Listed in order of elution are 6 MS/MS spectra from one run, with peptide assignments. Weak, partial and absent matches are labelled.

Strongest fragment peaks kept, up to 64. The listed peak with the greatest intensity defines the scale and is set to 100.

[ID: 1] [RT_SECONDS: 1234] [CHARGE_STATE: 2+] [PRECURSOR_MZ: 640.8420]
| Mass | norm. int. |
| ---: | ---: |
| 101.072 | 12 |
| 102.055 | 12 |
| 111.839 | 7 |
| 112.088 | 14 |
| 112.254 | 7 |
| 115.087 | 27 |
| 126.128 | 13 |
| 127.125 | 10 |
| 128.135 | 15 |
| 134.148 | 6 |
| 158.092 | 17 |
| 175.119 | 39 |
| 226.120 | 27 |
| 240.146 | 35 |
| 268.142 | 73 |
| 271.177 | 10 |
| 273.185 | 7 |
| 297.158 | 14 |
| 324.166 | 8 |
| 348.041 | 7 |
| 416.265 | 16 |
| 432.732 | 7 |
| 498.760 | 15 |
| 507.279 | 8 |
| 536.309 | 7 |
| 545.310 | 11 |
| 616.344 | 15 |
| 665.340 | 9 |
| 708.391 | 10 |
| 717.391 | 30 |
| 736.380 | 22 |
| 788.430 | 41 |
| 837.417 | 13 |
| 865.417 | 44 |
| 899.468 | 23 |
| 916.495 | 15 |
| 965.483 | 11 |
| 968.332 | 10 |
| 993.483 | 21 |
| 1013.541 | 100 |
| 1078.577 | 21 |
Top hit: Q(-nh3)RPQATAEQIR
Conf.: 75%
Alternative assignments: something unlisted - 25%
Peak annotations: 1013.541 = y9 | 268.142 = b2 | 865.417 = b8 | 788.430 = y7 | 175.119 = y1 | 240.146 = a2 | 717.391 = y6 | 226.120 = PQ internal | 899.468 = y8-NH3 | 736.380 = b7 | 993.483 = b9 | 158.092 = y1-NH3 | 416.265 = y3 | 916.495 = y8 | 498.760 = y9-NH3++ | 616.344 = y5 | 112.088 = imm. R-NH3 | 297.158 = PQA internal | 101.072 = imm. Q | 102.055 = imm. E | 965.483 = a9 | 545.310 = y4 | 271.177 = y2-NH3 | 665.340 = b6 | 507.279 = y9++ | 324.166 = b6-H2O++

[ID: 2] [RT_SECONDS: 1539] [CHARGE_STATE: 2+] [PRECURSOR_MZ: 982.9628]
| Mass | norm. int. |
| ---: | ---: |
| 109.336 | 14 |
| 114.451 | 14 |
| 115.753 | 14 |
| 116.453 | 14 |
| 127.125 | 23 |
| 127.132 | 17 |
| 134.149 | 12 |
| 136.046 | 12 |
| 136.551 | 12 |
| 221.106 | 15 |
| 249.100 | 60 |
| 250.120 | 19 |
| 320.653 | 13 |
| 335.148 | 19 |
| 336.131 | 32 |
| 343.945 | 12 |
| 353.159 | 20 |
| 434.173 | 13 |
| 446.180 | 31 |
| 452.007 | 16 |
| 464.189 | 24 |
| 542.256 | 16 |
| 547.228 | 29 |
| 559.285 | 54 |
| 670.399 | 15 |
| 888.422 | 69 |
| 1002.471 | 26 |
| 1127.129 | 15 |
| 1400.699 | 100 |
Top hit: QHSQ(-nh3)TPSTLNPTMPASER
Conf.: 25%
Alternative assignments: Q(-nh3)HSQTPSTLNPTMPASER - 10%; something unlisted - 65%
Localization is not certain.
Peak annotations (first sequence): 1400.699 = y13 | 888.422 = y8 | 249.100 = b2-NH3 | 559.285 = y5 | 336.131 = b3-NH3 | 446.180 = b4-H2O | 547.228 = b5-H2O | 1002.471 = y9 | 464.189 = b4 | 353.159 = b3 | 335.148 = b3-H2O | 542.256 = y5-NH3

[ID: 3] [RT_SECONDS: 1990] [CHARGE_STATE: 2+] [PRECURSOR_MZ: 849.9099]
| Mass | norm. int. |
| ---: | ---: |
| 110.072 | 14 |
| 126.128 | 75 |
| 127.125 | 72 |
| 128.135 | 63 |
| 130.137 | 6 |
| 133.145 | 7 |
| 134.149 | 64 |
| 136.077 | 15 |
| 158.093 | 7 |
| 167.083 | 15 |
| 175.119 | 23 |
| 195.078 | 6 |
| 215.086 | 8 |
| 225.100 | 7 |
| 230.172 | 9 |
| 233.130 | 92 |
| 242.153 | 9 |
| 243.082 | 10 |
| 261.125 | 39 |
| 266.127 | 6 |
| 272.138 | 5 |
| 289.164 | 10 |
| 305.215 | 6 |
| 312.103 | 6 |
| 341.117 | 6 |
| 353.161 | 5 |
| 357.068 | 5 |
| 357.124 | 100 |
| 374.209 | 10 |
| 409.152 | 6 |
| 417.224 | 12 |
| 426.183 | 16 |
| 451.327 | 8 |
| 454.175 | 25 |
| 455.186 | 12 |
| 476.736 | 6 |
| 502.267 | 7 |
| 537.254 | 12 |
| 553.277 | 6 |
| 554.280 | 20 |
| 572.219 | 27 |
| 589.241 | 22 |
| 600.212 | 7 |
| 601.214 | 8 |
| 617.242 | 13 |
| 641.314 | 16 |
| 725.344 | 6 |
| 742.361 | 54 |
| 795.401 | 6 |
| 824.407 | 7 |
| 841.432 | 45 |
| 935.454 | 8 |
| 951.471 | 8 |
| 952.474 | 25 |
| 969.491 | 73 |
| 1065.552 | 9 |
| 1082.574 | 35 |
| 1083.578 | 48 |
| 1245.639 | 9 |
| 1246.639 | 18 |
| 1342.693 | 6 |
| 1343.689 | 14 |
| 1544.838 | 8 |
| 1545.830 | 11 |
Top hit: Q(-nh3)MNPYIQVTSHQNR
Conf.: 60%
Alternative assignments: QMN(-nh3)PYIQVTSHQNR - 10%; something unlisted - 30%
Localization is not certain.
Peak annotations (first sequence): 357.124 = b3 | 233.130 = PY-CO internal | 969.491 = y8 | 742.361 = y6 | 1083.578 = y9 iso1 | 841.432 = y7 | 261.125 = PY internal | 1082.574 = y9 | 454.175 = b4 | 175.119 = y1 | 554.280 = y4 | 641.314 = y5 | 426.183 = a4 | 136.077 = imm. Y | 110.072 = imm. H | 617.242 = b5 | 537.254 = y4-NH3 | 417.224 = y3 | 374.209 = PYI internal | 289.164 = y2 | 243.082 = b2 | 242.153 = IQ internal | 1065.552 = y9-NH3 | 1245.639 = y10 | 215.086 = a2 | 951.471 = y8-H2O | 600.212 = b5-NH3 | 225.100 = SH internal | 824.407 = y7-NH3 | 502.267 = PYIQ internal | 158.093 = y1-NH3 | 1342.693 = y11 | 266.127 = HQ internal | 476.736 = y8-NH3++ | 353.161 = SHQ internal | 272.138 = y2-NH3

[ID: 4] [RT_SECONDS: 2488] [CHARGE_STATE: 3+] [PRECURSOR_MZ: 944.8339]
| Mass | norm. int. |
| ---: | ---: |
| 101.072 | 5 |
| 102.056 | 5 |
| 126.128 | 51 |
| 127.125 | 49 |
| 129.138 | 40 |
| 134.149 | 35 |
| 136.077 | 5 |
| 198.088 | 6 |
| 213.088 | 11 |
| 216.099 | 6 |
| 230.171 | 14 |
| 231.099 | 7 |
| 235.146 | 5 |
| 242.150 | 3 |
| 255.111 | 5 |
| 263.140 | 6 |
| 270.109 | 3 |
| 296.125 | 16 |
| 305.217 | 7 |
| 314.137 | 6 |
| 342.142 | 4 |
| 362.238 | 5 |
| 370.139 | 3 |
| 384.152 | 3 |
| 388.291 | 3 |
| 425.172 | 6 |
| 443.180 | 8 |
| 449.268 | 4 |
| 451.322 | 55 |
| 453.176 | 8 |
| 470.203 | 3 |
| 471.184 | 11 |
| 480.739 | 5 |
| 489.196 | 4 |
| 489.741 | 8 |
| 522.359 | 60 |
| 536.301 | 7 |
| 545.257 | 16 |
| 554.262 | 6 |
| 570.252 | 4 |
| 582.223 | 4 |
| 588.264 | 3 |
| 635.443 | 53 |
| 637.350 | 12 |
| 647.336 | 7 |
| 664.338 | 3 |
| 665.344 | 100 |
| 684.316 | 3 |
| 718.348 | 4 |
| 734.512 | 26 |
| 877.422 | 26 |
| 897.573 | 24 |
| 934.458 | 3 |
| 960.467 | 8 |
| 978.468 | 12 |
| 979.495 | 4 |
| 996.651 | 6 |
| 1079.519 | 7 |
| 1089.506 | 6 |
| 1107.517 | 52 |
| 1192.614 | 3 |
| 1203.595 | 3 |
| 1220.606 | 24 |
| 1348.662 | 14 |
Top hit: unassigned

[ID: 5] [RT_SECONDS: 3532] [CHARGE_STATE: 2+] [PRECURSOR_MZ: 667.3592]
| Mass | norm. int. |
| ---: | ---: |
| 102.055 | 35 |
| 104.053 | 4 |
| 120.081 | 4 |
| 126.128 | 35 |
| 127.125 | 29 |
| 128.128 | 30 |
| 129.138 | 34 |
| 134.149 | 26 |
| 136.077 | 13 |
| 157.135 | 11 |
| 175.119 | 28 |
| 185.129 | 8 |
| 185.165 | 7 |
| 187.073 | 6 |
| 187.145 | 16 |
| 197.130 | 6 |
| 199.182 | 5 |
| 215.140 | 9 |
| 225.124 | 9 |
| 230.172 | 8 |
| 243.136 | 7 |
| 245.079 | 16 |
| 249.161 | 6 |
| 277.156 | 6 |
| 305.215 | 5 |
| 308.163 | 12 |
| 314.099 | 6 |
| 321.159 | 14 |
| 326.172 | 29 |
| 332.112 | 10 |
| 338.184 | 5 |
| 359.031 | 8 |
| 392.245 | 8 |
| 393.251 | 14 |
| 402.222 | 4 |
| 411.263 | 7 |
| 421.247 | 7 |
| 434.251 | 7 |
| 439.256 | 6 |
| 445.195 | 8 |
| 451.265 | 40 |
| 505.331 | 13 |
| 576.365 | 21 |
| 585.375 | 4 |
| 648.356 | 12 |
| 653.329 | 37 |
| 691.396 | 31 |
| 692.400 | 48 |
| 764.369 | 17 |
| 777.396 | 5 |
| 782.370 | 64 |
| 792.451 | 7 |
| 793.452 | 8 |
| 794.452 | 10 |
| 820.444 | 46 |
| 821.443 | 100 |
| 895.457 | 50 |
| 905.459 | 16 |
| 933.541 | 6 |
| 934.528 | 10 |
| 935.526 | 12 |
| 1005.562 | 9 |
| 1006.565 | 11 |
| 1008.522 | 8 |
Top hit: Q(-nh3)LTLLESDLYR
Conf.: 70%
Alternative assignments: something unlisted - 30%
Peak annotations: 782.370 = y6 | 895.457 = y7 | 451.265 = y3 | 653.329 = y5 | 102.055 = imm. E | 326.172 = b3 | 175.119 = y1 | 321.159 = y2-NH3 | 136.077 = imm. Y | 308.163 = b3-H2O | 332.112 = ESD internal | 225.124 = b2 | 445.195 = LESD internal | 421.247 = b4-H2O | 411.263 = a4 | 439.256 = b4 | 314.099 = ESD-H2O internal | 197.130 = a2 | 338.184 = y2

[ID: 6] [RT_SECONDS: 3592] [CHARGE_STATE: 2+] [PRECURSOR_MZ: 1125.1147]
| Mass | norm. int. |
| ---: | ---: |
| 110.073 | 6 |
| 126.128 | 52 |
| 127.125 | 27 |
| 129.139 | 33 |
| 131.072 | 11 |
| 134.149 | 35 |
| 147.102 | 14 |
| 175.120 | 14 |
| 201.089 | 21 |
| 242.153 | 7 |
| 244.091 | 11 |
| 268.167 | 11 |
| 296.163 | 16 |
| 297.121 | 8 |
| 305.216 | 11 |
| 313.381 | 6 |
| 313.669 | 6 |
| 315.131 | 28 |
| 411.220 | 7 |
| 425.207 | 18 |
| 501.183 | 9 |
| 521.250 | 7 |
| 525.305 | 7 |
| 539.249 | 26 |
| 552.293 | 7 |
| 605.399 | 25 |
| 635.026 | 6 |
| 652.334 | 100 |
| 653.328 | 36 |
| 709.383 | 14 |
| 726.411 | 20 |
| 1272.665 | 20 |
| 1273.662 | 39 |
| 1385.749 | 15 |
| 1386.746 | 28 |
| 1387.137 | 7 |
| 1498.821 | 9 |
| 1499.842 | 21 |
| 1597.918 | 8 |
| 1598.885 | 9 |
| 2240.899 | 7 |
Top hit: QLAEN(-nh3)LVIIGGTSMLPGFLHR
Conf.: 20%
Alternative assignments: Q(-nh3)LAENLVIIGGTSMLPGFLHR - 10%; something unlisted - 70%
Localization is not certain.
Peak annotations (first sequence): 652.334 = b6 | 539.249 = b5 | 726.411 = y6 | 1272.665 = y12 | 425.207 = b4-NH3 | 296.163 = b3-NH3 | 1385.749 = y13 | 709.383 = y6-NH3 | 175.120 = y1 | 268.167 = LPG internal | 1498.821 = y14 | 1597.918 = y15 | 242.153 = b2 | 110.073 = imm. H

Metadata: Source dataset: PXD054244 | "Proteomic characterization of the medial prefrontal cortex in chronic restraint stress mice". Sample species: Mus musculus. Recorded for this sample: material: medial prefrontal cortex. Proteolytic enzyme: trypsin. Note that the instrument was Orbitrap Fusion Lumos.